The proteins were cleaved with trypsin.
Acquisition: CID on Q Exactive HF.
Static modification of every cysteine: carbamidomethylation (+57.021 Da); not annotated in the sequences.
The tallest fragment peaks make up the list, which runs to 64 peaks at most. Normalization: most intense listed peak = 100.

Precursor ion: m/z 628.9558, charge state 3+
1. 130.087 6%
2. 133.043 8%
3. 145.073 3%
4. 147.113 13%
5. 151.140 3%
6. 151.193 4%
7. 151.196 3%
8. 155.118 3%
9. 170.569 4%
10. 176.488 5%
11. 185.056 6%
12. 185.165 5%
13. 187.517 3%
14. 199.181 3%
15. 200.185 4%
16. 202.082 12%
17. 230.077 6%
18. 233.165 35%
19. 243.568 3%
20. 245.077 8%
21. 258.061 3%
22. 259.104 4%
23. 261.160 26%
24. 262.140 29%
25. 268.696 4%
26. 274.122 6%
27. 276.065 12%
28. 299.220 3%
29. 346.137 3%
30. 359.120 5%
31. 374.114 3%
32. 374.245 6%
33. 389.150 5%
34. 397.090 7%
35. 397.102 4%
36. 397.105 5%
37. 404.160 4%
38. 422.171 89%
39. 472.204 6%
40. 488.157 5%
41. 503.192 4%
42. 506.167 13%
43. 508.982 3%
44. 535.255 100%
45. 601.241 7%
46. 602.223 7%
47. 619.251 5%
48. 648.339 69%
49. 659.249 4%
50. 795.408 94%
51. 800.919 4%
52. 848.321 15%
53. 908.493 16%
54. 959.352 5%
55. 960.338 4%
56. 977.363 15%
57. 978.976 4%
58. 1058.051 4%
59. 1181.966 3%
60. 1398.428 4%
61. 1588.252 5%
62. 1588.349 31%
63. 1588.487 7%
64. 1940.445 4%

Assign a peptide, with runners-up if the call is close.
NSGSCLGGDEIFLLCDK, 0.99

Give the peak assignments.
y1-17 = 130.087 | C(cam) immonium = 133.043 | y1 = 147.113 | b2-17 = 185.056 | b2 = 202.082 | int. GGD = 230.077 | int. IF-28 = 233.165 | int. DE = 245.077 | b3 = 259.104 | int. IF = 261.160 | y2 = 262.140 | int. CL = 274.122 | int. CD = 276.065 | b4 = 346.137 | int. GGDE = 359.120 | int. IFL = 374.245 | int. LCD = 389.150 | y3-18 = 404.160 | y3 = 422.171 | b5-18 = 488.157 | b5 = 506.167 | y4 = 535.255 | b6-18 = 601.241 | b6-17 = 602.223 | b6 = 619.251 | y5 = 648.339 | b7-17 = 659.249 | y6 = 795.408 | b9 = 848.321 | y7 = 908.493 | b10-18 = 959.352 | b10-17 = 960.338 | b10 = 977.363

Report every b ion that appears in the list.
b2, b3, b4, b5, b6, b9 and b10.